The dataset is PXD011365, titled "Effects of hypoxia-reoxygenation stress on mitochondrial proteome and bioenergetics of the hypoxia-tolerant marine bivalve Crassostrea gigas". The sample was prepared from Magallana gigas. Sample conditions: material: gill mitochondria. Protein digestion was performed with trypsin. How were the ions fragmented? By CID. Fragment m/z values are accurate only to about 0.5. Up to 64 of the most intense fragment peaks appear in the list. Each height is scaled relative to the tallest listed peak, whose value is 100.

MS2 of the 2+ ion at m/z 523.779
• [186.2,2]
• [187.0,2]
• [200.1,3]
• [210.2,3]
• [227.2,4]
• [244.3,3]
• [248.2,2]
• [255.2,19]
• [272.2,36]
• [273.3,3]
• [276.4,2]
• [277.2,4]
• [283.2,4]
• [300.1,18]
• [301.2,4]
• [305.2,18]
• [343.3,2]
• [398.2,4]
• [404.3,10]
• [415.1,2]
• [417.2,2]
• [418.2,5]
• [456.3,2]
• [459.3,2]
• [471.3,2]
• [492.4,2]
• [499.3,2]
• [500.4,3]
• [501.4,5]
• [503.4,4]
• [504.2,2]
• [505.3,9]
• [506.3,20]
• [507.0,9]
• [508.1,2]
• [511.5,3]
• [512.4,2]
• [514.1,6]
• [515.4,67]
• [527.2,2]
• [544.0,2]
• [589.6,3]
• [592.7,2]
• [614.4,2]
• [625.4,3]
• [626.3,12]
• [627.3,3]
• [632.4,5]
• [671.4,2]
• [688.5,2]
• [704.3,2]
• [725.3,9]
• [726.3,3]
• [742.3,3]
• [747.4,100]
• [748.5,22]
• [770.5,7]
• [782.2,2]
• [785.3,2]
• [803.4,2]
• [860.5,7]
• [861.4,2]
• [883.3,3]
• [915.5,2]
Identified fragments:
248.2,y2 +TK
305.2,y3 +G
404.3,y4 +V
503.4,y5 +V
632.4,y6 +E
747.4,y7 +D
860.5,y8 +I
300.1,b2 +WI
742.3,b6
614.4,y6-H2O
626.3,b5-NH3
272.2,a2
627.3,b5-NH3 13C
748.5,y7 13C
861.4,y8 13C
Sequence: WIDEVVGTK
Estimated probability: 99%
Mods: none; Theoretical neutral mass: 1045.5444 Da; Explained intensity: 49%; Backbone bonds with an ion: 7 of 8; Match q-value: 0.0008; Stretches of unproven order: T8-K9